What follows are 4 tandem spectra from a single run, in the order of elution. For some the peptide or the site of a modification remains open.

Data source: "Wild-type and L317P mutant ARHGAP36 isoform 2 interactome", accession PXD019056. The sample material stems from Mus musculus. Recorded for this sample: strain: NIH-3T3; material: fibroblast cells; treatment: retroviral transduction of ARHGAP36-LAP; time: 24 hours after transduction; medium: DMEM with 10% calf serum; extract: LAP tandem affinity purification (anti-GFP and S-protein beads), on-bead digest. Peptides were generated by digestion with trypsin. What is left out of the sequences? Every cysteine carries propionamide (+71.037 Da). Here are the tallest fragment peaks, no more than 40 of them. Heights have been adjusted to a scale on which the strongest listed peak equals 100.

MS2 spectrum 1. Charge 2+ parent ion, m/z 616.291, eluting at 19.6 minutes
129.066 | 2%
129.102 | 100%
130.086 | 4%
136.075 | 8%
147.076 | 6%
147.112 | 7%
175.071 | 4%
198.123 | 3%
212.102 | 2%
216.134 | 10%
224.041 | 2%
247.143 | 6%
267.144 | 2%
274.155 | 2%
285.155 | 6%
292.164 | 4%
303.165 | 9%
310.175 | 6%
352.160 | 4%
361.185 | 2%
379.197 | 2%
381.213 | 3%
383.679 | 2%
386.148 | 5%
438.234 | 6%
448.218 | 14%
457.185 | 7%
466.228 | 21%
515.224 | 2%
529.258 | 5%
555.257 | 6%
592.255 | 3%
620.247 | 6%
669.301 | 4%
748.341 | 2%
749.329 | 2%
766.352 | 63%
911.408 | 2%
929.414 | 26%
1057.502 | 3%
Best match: no reliable match

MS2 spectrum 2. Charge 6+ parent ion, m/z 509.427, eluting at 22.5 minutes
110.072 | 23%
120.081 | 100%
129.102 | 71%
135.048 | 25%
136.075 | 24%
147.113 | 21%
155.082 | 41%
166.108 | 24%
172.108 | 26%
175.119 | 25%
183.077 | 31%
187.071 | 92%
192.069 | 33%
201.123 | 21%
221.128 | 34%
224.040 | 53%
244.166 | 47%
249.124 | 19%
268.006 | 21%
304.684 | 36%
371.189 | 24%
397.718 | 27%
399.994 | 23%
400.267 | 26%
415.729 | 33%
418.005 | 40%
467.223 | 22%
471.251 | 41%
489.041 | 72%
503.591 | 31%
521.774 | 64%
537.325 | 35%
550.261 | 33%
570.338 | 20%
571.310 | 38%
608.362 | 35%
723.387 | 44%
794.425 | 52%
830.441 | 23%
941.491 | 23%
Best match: unassigned

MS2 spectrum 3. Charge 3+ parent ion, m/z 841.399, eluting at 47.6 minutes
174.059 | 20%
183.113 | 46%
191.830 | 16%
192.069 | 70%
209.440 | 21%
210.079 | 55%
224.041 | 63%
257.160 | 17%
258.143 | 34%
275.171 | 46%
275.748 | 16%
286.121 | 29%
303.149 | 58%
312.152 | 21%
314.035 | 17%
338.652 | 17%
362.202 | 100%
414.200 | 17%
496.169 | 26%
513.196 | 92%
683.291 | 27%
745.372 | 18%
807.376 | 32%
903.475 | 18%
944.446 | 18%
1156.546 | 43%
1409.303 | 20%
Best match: unidentified

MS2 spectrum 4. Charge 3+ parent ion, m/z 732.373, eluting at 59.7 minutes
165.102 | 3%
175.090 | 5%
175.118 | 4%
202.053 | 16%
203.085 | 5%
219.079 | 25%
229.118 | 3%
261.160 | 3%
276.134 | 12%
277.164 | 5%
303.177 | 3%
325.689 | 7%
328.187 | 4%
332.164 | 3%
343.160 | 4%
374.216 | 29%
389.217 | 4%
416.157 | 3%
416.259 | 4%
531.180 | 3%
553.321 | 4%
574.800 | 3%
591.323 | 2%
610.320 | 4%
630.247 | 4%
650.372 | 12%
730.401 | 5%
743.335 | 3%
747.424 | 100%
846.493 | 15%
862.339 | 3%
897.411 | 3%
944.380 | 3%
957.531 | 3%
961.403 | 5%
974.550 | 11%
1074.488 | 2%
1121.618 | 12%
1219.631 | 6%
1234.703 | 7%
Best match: no confident match